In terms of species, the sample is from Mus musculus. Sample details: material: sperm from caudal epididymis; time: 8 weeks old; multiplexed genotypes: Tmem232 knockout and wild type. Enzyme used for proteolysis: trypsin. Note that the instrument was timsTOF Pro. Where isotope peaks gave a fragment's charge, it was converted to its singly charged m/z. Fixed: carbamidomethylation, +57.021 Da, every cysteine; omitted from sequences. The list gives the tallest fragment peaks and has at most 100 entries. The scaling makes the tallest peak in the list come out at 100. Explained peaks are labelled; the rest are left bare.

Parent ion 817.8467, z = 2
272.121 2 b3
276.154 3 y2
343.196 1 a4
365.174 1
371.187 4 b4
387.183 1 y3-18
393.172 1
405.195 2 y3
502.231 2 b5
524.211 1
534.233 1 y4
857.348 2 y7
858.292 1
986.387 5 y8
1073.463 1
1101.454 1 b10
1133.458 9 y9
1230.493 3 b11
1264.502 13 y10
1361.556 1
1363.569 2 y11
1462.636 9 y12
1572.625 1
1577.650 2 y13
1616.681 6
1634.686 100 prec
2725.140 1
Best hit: GDVVMFEEATEEEK, carrying a sodium ion in place of a proton (+21.982 Da) at an undetermined site
Estimated probability: 90%
Observed mass: 1633.679 Da